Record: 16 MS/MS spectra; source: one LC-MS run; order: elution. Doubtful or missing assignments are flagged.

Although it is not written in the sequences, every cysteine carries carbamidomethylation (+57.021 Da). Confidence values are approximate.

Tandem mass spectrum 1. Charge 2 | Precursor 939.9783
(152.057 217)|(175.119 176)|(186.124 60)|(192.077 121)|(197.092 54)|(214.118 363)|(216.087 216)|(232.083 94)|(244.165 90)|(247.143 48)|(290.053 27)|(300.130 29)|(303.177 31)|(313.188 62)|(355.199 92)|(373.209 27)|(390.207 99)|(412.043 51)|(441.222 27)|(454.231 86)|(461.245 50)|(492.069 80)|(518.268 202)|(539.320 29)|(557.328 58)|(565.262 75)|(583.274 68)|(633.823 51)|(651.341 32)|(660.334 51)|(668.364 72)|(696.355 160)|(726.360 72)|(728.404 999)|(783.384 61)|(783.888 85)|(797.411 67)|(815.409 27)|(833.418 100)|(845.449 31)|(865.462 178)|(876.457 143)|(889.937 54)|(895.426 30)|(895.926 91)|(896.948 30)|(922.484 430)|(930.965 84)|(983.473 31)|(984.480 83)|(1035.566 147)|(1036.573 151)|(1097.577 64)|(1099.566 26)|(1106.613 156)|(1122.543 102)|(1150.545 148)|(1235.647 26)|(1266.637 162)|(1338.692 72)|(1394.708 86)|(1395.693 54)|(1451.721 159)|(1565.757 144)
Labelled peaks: 175.119 (y1), 303.177 (y3), 390.207 (y4), 461.245 (y5), 518.268 (y6), 728.404 (y8), 865.462 (y9), 922.484 (y10), 1035.566 (y11), 1106.613 (y12), 1266.637 (y13), 633.823 (y13^2), 1394.708 (y15), 1451.721 (y16), 726.360 (y16^2), 1565.757 (y17), 783.384 (y17^2), 889.937 (y19^2), 214.118 (b2), 313.188 (b3), 1150.545 (b12), 660.334 (y14-H2O^2), 197.092 (b2-NH3), 186.124 (a2), 1122.543 (a12), 930.965 (precursor-NH3^2), 300.130 (internal NGGA), 783.888 (y17^2 isotope), 1036.573 (y11 isotope)
What it could be:
* VNVNGGACALGHPIGASGAR at M+1: 0.99
Bonds covered: 16 of 19

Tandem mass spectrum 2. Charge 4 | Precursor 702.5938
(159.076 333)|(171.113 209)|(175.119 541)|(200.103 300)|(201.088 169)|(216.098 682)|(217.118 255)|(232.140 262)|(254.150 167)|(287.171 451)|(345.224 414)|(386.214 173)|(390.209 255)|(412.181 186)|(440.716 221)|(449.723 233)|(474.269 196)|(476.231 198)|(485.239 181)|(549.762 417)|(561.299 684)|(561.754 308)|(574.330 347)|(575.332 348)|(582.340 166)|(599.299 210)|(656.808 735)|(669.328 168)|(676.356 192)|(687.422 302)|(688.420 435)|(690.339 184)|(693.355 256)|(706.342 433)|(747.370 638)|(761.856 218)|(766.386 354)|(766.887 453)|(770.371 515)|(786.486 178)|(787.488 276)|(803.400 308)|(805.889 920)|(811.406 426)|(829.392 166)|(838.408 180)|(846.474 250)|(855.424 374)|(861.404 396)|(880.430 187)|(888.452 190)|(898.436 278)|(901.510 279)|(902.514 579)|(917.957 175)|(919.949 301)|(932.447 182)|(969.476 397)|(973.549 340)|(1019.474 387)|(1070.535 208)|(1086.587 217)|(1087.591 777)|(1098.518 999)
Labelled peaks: -
What it could be: none found

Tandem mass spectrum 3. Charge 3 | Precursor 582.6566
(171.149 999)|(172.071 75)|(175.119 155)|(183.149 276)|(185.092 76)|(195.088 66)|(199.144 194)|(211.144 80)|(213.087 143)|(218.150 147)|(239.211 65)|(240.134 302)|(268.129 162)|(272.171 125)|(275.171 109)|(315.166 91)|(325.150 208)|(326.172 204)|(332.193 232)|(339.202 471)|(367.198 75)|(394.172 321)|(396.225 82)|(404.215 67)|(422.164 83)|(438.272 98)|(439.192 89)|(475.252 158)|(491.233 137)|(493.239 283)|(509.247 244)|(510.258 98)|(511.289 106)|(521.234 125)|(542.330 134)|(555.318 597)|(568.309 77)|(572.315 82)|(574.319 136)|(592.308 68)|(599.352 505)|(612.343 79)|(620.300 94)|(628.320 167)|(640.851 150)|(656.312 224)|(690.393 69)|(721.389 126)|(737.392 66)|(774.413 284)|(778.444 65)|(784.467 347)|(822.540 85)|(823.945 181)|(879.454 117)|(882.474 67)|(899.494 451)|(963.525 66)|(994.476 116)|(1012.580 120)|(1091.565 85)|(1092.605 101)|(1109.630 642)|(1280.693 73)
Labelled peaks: 218.150 (y2), 332.193 (y3), 542.330 (y5), 599.352 (y6), 784.467 (y8), 899.494 (y9), 1012.580 (y10), 1109.630 (y11), 555.318 (y11^2), 612.343 (y12^2), 1280.693 (y13), 640.851 (y13^2), 774.413 (y16^2), 823.945 (y17^2), 199.144 (b2), 315.166 (y3-NH3), 882.474 (y9-NH3), 1092.605 (y11-NH3), 620.300 (b7-NH3), 171.149 (a2), 172.071 (internal GN), 183.149 (internal PI-CO), 211.144 (internal PI), 268.129 (internal D(-h2o)GL), 325.150 (internal D(-h2o)GLG), 326.172 (internal PID), 367.198 (internal VD(-h2o)GL), 396.225 (internal PINA), 511.289 (internal PIDGK), 568.309 (internal PIDGKG)
What it could be:
* VVD(-h2o)GLGNPIDGKGPINAK: 0.85
Precursor mass error: +0.5 ppm; Bonds covered: 12 of 17

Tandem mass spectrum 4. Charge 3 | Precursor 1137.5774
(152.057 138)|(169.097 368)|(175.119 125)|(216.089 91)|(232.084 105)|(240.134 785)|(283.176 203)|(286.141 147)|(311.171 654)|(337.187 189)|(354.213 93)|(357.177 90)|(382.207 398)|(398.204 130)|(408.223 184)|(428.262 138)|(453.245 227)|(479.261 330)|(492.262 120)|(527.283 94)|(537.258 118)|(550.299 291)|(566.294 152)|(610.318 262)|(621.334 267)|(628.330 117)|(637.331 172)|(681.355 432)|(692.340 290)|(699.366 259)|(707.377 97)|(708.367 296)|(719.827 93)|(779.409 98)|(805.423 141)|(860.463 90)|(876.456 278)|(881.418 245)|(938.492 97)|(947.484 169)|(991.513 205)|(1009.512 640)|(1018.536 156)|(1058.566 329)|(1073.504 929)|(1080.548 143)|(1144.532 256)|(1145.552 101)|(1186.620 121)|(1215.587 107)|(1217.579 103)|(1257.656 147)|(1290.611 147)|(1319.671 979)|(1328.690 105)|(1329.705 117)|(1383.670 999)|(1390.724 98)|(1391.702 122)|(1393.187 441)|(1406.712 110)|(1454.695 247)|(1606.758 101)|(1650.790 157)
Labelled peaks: 175.119 (y1), 492.262 (y4), 1073.504 (y11), 537.258 (y11^2), 1144.532 (y12), 1215.587 (y13), 1383.670 (y15), 692.340 (y15^2), 1454.695 (y16), 1391.702 (y33^2), 286.141 (b3), 527.283 (b6), 628.330 (b7), 699.366 (b8), 938.492 (b11), 1009.512 (b12), 1406.712 (b17), 428.262 (y4-CH4SO), 1080.548 (y12-CH4SO), 1319.671 (y15-CH4SO), 1650.790 (y19-NH3), 610.318 (b7-H2O), 681.355 (b8-H2O), 991.513 (b12-H2O), 240.134 (internal APA), 311.171 (internal APAA), 337.187 (internal APAP), 382.207 (internal PAAAA), 398.204 (internal PASAA), 408.223 (internal PAAAP), 453.245 (internal PAAAAA), 479.261 (internal PAAAPA)
What it could be:
* ADVIGATAPAAAPASAAPAPAAAAAPAAAPSGPGADM(ox)VAR at M+1: 0.90
Bonds covered: 14 of 39

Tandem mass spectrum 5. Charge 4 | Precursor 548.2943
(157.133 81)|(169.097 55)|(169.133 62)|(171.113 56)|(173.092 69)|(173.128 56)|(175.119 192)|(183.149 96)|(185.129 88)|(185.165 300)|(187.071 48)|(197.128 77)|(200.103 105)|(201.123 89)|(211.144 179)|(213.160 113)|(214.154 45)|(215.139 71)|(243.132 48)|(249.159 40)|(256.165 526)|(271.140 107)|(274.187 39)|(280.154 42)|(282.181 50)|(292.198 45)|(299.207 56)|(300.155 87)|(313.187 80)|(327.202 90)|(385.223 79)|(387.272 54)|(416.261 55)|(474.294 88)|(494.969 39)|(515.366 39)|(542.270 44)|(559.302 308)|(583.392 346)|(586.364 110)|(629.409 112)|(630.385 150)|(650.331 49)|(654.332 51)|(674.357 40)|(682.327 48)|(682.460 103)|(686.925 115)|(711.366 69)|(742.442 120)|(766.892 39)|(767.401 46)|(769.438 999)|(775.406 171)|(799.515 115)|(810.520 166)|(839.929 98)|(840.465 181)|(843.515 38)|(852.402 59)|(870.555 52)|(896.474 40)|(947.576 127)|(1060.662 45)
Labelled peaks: 515.366 (y4), 629.409 (y5), 799.515 (y7), 870.555 (y8), 775.406 (y15^2), 839.929 (y16^2), 896.474 (y17^2), 213.160 (b2), 766.892 (y15-NH3^2), 185.165 (a2)
What it could be:
* VLADLEGANADQTAGINIVRK and a sodium ion in place of a proton (+21.982 Da), position not fixed by the fragments: 0.40

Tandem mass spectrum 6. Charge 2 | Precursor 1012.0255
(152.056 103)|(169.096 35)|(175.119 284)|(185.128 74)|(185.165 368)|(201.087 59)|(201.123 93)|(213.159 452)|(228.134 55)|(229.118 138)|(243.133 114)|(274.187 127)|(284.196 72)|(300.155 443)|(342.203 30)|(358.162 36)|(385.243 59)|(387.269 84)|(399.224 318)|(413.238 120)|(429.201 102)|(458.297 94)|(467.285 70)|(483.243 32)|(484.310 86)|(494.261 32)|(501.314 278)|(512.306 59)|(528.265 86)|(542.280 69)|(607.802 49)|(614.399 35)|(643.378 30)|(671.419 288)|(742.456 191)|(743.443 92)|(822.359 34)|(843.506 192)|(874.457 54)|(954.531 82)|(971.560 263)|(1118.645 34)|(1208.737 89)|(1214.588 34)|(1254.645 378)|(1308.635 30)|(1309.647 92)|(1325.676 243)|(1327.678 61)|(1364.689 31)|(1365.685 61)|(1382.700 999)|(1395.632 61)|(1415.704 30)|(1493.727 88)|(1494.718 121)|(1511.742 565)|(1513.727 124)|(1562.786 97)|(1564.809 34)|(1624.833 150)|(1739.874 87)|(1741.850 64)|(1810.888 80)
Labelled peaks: 175.119 (y1), 274.187 (y2), 387.269 (y3), 501.314 (y4), 614.399 (y5), 671.419 (y6), 742.456 (y7), 843.506 (y8), 971.560 (y9), 1254.645 (y12), 1325.676 (y13), 1382.700 (y14), 1511.742 (y15), 1624.833 (y16), 1739.874 (y17), 1810.888 (y18), 213.159 (b2), 284.196 (b3), 399.224 (b4), 512.306 (b5), 954.531 (y9-NH3), 1364.689 (y14-H2O), 1365.685 (y14-NH3), 1493.727 (y15-H2O), 1494.718 (y15-NH3), 185.165 (a2), 484.310 (a5), 185.128 (internal LA), 201.123 (internal DL-CO), 228.134 (internal IN), 229.118 (internal DL), 243.133 (internal LE), 300.155 (internal LAD), 358.162 (internal DLE), 413.238 (internal LADL), 429.201 (internal ADLE)
What it could be:
* VLADLEGAN(-nh3)ADQTAGINIVR: 0.70

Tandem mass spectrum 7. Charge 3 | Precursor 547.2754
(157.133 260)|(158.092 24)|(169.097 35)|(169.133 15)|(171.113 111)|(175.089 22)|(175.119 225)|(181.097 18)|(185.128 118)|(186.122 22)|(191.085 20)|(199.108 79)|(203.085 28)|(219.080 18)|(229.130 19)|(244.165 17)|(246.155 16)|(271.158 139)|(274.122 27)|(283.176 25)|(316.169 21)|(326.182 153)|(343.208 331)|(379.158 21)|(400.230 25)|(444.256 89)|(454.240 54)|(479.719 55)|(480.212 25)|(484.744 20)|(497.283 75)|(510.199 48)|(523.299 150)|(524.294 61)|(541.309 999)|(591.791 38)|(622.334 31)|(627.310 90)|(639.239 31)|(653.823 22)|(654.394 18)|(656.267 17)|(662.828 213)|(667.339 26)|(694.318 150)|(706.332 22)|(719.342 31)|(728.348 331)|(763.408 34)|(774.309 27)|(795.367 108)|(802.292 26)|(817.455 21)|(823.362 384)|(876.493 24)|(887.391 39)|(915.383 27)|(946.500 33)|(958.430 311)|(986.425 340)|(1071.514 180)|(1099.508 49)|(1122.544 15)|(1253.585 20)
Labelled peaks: 175.119 (y1), 246.155 (y2), 343.208 (y3), 444.256 (y4), 541.309 (y5), 271.158 (y5^2), 654.394 (y6), 817.455 (y7), 946.500 (y8), 591.791 (y10^2), 627.310 (y11^2), 662.828 (y12^2), 728.348 (y13^2), 185.128 (b2), 316.169 (b3), 694.318 (b7), 823.362 (b8), 986.425 (b9), 1099.508 (b10), 158.092 (y1-NH3), 229.130 (y2-NH3), 326.182 (y3-NH3), 523.299 (y5-H2O), 400.230 (y7-H2O^2), 653.823 (y12-H2O^2), 719.342 (y13-H2O^2), 157.133 (a2), 795.367 (a8), 958.430 (a9), 1071.514 (a10), 169.097 (internal PA), 171.113 (internal AV), 175.089 (internal MA-CO), 181.097 (internal PT-H2O), 199.108 (internal PT), 203.085 (internal MA), 274.122 (internal MAA), 379.158 (internal AAVD(na))
What it could be:
* ALMAAVDEYIPTPAR and a sodium ion in place of a proton (+21.982 Da), position not fixed by the fragments: 0.90

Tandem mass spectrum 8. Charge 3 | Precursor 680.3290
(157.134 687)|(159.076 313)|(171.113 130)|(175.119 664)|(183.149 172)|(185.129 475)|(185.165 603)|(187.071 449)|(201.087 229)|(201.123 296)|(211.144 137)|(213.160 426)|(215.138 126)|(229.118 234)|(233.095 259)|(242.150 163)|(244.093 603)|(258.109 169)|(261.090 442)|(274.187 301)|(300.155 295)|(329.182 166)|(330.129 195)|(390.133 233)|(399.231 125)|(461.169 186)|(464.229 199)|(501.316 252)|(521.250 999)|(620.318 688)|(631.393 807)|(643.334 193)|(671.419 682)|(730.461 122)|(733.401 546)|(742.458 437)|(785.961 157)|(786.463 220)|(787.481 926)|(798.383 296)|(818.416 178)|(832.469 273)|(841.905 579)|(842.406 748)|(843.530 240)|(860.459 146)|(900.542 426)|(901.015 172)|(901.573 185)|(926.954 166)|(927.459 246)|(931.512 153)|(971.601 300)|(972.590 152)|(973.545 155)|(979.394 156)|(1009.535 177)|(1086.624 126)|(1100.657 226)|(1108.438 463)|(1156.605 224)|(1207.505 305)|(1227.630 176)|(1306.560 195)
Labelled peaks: 175.119 (y1), 464.229 (y4), 521.250 (y5), 620.318 (y6), 733.401 (y7), 832.469 (y8), 798.383 (y15^2), 841.905 (y16^2), 926.954 (y18^2), 187.071 (b2), 244.093 (b3), 979.394 (b10), 1108.438 (b11), 1207.505 (b12), 159.076 (a2), 242.150 (internal AGI), 329.182 (internal AGIS), 842.406 (y16^2 isotope), 927.459 (y18^2 isotope)
What it could be:
* DAGISPSDVDEVVLVGGMTR + a sodium ion in place of a proton (+21.982 Da) (site open): 0.90

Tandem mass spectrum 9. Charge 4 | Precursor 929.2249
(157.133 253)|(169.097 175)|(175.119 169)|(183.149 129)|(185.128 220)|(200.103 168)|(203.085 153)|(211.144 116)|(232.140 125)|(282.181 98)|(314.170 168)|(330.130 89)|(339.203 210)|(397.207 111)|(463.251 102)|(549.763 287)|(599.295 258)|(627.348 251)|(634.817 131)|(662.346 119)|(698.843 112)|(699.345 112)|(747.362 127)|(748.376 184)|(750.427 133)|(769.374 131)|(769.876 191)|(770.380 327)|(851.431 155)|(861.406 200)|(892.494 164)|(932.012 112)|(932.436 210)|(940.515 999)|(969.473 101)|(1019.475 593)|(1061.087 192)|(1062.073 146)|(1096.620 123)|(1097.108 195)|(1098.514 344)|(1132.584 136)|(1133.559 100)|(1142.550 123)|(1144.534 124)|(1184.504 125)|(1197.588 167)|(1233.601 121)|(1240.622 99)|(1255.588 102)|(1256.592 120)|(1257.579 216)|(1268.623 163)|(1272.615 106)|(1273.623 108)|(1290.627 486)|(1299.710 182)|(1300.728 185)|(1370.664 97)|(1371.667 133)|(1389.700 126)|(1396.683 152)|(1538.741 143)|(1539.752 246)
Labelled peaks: 463.251 (y5), 662.346 (y7), 940.515 (y19^2), 627.348 (y19^3), 1061.087 (y22^2), 185.128 (b2), 314.170 (b3), 1184.504 (b11), 157.133 (a2), 200.103 (internal AGA), 282.181 (internal AIP), 330.130 (internal EEA), 339.203 (internal PIQ), 397.207 (internal TPTP)
What it could be:
* AIEEAGYETPTPIQAGAIPPALEGRDVLGIAQTGTGK, carrying a sodium ion in place of a proton (+21.982 Da) at an undetermined site: 0.40

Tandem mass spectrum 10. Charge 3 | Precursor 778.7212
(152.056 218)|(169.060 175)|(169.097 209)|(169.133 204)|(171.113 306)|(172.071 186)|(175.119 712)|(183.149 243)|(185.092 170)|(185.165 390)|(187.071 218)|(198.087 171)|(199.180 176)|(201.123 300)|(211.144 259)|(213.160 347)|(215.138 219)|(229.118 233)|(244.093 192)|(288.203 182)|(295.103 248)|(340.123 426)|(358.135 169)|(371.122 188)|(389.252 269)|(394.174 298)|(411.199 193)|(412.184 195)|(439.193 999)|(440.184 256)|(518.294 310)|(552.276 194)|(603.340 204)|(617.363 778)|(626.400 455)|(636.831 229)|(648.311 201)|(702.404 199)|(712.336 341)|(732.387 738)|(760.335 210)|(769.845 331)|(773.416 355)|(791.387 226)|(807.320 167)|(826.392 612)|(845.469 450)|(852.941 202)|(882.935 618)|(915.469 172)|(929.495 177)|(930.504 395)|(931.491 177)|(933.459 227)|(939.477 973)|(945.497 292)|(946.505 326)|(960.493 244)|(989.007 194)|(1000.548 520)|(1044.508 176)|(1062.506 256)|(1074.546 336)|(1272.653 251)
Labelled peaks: 175.119 (y1), 288.203 (y2), 389.252 (y3), 518.294 (y4), 617.363 (y5), 732.387 (y6), 845.469 (y7), 960.493 (y8), 1074.546 (y9), 1272.653 (y11), 636.831 (y11^2), 712.336 (y12^2), 769.845 (y13^2), 826.392 (y14^2), 882.935 (y15^2), 939.477 (y16^2), 989.007 (y17^2), 187.071 (b2), 244.093 (b3), 358.135 (b4), 1062.506 (b10), 169.060 (b2-H2O), 340.123 (b4-H2O), 439.193 (b5-H2O), 440.184 (b5-NH3), 552.276 (b6-H2O), 1044.508 (b10-H2O), 172.071 (internal GN), 185.165 (internal VL-CO), 201.123 (internal LD-CO), 213.160 (internal VL), 215.138 (internal TL), 229.118 (internal LD)
What it could be:
* EGGNVLLLDEPTNDLDVETLR + a sodium ion in place of a proton (+21.982 Da) (site open): 0.55
* EGGNVILLDEPTNDLDVETLR with a sodium ion in place of a proton (+21.982 Da) (unlocalised): 0.30

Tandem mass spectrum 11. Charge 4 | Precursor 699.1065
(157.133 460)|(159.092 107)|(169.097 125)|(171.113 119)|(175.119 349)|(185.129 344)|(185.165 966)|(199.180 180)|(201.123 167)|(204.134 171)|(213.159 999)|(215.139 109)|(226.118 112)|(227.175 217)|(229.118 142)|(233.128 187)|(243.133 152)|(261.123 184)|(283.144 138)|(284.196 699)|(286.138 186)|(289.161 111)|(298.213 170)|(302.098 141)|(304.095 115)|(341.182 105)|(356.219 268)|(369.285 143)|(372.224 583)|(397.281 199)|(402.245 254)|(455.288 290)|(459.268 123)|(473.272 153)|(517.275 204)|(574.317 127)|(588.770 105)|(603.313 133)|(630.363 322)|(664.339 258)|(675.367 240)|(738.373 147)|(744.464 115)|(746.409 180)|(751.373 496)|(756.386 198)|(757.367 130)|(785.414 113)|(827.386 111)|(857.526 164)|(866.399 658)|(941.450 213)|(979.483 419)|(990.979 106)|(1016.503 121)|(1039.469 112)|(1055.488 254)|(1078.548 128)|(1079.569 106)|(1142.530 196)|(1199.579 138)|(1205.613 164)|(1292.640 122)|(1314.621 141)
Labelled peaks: 204.134 (y2), 372.224 (y4), 473.272 (y5), 574.317 (y6), 675.367 (y7), 746.409 (y8), 1205.613 (y13), 603.313 (y13^2), 1292.640 (y14), 941.450 (y19^2), 990.979 (y20^2), 1142.530 (y23^2), 213.159 (b2), 284.196 (b3), 397.281 (b4), 185.165 (a2), 369.285 (a4), 226.118 (internal PAG), 286.138 (internal LGD), 298.213 (internal LAI), 304.095 (internal GDM)
What it could be:
* VLAILGDMVTTDHISPAGSFATTTPAGK and a sodium ion in place of a proton (+21.982 Da), position not fixed by the fragments: 0.90

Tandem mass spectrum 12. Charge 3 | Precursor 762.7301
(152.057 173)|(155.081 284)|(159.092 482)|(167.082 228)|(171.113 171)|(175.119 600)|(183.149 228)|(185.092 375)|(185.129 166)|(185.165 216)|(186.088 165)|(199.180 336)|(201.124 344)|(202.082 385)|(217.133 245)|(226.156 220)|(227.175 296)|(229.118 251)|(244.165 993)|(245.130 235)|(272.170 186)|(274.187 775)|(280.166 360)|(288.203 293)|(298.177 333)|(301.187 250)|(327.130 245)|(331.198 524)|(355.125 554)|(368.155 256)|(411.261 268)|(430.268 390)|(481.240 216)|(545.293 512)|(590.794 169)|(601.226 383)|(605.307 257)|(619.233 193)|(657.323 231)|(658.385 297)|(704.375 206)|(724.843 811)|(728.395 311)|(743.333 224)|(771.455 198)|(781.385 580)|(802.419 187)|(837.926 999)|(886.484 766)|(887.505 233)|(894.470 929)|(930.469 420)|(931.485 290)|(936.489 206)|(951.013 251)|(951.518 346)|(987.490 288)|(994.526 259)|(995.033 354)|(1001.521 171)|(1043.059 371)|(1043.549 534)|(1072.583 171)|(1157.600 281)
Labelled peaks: 175.119 (y1), 274.187 (y2), 605.307 (y5), 704.375 (y6), 930.469 (y8), 987.490 (y9), 1157.600 (y11), 724.843 (y14^2), 781.385 (y15^2), 837.926 (y16^2), 894.470 (y17^2), 951.013 (y18^2), 994.526 (y19^2), 1043.059 (y20^2), 202.082 (b2), 368.155 (b4-H2O), 481.240 (b5-H2O), 280.166 (internal PSL-H2O), 298.177 (internal PSL), 411.261 (internal PSLL), 951.518 (y18^2 isotope), 995.033 (y19^2 isotope)
What it could be:
* SNPSLLILPGDGIGPEVMAEVR with a sodium ion in place of a proton (+21.982 Da) (unlocalised): 0.90

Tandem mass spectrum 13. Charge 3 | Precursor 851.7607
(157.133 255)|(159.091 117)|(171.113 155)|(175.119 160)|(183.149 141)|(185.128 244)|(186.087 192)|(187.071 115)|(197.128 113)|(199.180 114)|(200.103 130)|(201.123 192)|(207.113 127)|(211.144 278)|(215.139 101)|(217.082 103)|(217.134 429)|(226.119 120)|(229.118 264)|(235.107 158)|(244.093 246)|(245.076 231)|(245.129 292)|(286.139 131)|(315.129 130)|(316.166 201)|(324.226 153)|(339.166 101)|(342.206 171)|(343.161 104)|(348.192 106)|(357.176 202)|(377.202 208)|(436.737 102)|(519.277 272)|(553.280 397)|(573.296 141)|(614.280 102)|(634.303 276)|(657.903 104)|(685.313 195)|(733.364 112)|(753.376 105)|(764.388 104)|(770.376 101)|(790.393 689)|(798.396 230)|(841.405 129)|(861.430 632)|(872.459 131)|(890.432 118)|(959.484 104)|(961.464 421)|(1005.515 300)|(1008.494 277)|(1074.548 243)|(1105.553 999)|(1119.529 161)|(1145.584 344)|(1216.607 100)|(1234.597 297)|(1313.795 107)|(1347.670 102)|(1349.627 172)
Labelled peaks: 377.202 (y3), 519.277 (y5), 634.303 (y6), 790.393 (y8), 861.430 (y9), 1008.494 (y10), 1105.553 (y11), 553.280 (y11^2), 1234.597 (y12), 1349.627 (y13), 185.128 (b2), 157.133 (a2), 286.139 (internal VDA), 316.166 (internal PFA), 343.161 (internal AGVD), 357.176 (internal VDAA)
What it could be:
* ALAQEADLYLLDEPFAGVDAATEK at M+3: 0.90
Bonds covered: 10 of 23

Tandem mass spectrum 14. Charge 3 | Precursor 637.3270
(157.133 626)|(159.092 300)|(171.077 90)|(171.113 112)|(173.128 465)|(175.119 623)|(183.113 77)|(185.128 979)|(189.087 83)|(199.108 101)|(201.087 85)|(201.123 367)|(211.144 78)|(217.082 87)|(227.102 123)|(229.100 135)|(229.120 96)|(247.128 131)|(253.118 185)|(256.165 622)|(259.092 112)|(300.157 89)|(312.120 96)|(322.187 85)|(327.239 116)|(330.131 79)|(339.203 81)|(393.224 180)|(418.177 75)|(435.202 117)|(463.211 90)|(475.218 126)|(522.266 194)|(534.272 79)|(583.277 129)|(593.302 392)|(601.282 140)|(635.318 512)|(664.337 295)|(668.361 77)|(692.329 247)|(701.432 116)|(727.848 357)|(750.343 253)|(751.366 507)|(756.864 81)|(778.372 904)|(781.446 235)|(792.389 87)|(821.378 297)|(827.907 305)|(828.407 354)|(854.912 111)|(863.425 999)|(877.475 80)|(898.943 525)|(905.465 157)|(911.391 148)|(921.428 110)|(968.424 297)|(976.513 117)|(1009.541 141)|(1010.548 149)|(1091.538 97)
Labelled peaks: 175.119 (y1), 435.202 (y3), 534.272 (y4), 635.318 (y5), 750.343 (y6), 821.378 (y7), 692.329 (y13^2), 727.848 (y14^2), 778.372 (y15^2), 827.907 (y16^2), 863.425 (y17^2), 898.943 (y18^2), 185.128 (b2), 256.165 (b3), 905.465 (b10), 976.513 (b11), 418.177 (y3-NH3), 854.912 (y17-NH3^2), 157.133 (a2), 877.475 (a10), 171.113 (internal AV), 173.128 (internal VT-CO), 183.113 (internal VT-H2O), 189.087 (internal DT-CO), 201.123 (internal VT), 217.082 (internal DT), 300.157 (internal LAD), 828.407 (y16^2 isotope)
What it could be:
* IAAVTAGGIEALADTVMER with a sodium ion in place of a proton (+21.982 Da); the site is not settled: 0.90

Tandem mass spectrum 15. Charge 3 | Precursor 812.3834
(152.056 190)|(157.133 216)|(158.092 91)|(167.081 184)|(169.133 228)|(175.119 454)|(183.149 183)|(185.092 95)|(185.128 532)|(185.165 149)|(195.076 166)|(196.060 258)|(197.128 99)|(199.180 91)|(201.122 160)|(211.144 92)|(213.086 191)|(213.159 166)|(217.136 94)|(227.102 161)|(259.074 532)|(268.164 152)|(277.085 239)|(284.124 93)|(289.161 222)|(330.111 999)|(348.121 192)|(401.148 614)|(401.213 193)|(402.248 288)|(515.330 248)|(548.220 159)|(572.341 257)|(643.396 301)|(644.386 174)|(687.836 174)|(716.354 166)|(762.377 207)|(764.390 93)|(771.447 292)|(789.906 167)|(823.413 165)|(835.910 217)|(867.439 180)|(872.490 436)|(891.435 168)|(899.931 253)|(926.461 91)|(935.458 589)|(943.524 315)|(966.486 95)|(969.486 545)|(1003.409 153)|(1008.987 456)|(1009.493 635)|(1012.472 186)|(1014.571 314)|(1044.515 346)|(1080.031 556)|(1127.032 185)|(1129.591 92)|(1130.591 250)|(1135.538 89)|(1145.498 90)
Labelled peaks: 175.119 (y1), 289.161 (y2), 402.248 (y3), 515.330 (y4), 643.396 (y5), 771.447 (y6), 872.490 (y7), 943.524 (y8), 1014.571 (y9), 1129.591 (y10), 762.377 (y14^2), 835.910 (y15^2), 899.931 (y16^2), 935.458 (y17^2), 1008.987 (y18^2), 1044.515 (y19^2), 1080.031 (y20^2), 277.085 (b2), 348.121 (b3), 158.092 (y1-NH3), 891.435 (y16-NH3^2), 926.461 (y17-H2O^2), 213.086 (b2-CH4SO), 259.074 (b2-H2O), 284.124 (b3-CH4SO), 330.111 (b3-H2O), 401.148 (b4-H2O), 548.220 (b5-H2O), 1009.493 (y18^2 isotope)
What it could be:
* EM(ox)AAFAQFGSDLDAATQQLLNR with a sodium ion in place of a proton (+21.982 Da) (unlocalised): 0.90

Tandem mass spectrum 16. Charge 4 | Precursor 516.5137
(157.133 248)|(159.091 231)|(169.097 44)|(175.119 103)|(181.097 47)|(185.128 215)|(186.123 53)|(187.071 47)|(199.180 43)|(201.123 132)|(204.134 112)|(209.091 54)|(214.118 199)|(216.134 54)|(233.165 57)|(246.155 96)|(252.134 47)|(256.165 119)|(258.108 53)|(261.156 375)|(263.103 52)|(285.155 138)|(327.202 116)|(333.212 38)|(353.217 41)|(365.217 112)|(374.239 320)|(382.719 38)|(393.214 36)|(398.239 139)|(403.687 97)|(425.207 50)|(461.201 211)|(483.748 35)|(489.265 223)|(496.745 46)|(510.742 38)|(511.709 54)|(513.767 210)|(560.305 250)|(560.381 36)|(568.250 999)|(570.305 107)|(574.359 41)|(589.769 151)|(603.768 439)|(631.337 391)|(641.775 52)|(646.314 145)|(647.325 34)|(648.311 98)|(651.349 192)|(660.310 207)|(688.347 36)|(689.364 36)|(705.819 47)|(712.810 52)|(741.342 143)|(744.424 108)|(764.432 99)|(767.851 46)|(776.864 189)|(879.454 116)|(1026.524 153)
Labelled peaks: -
What it could be: no peptide assigned

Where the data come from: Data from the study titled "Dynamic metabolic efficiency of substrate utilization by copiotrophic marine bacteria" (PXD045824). Species listed for the study: Alteromonas macleodii and Ruegeria pomeroyi DSS-3. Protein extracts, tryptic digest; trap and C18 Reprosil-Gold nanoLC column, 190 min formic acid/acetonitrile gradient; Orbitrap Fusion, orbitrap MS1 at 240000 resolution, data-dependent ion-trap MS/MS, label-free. Experimental condition: strain: DSS-3; material: cells; medium: glucose + acetate. The protease here was trypsin. The peptides were measured on Orbitrap Fusion.